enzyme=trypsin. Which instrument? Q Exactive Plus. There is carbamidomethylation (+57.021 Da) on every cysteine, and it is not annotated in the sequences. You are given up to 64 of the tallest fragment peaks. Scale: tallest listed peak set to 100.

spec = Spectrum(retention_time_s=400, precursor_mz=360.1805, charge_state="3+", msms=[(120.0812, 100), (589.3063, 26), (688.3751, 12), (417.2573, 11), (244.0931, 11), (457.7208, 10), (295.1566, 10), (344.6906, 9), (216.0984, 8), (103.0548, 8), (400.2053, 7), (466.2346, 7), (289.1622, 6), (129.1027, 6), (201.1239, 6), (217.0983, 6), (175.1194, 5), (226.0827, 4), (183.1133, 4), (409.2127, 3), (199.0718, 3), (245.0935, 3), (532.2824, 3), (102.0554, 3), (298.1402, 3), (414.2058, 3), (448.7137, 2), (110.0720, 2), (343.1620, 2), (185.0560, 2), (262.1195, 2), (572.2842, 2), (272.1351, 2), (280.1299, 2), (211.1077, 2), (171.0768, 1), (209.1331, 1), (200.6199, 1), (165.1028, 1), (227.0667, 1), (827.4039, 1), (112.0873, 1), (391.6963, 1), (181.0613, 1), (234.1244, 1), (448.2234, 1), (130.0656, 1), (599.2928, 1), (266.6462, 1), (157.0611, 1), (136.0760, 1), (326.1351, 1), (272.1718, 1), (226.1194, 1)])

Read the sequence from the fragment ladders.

The precursor ion at m/z 360.1805 carries charge 3+, so its neutral mass is 1077.520 Da.

With water plus a proton (19.018) as the starting point, the y ladder from the C-terminus reads:
y1 175.1194: +156.1016 = R
y2 289.1622: +114.0428 = N
y3 417.2573: +128.0951 = K
y4 532.2824: +115.0251 = D
y5 589.3063: +57.0239 = G
y6 688.3751: +99.0688 = V
Step from the final y ion to the whole peptide (MH+): 390.15 = a gap of unknown composition

Result: [gap 390.15]VGDKNR, incomplete where a mass is shown.

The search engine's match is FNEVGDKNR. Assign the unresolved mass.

Gap 390.15 -> FNE (390.154)
Total: 1077.520 Da calculated, 1077.520 Da from the precursor.

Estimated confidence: high, 99%
Interpreted peaks: immonium F 120.0812, y5 589.3063, y6 688.3751, y3 417.2573, internal NE 244.0931, y8-NH3^2 457.7208, y5^2 295.1566, y6^2 344.6906, internal NE-CO 216.0984, y7-H2O^2 400.2053, y8^2 466.2346, y2 289.1622, y1 175.1194, internal NE-H2O 226.0827, y7^2 409.2127, b2-NH3 245.0935, y4 532.2824, immonium E 102.0554, internal NEV 343.1620, b2 262.1195, y5-NH3 572.2842, y2-NH3 272.1351, y3^2 209.1331, y3-NH3^2 200.6199, immonium R-NH3 112.0873, a2 234.1244, y4^2 266.6462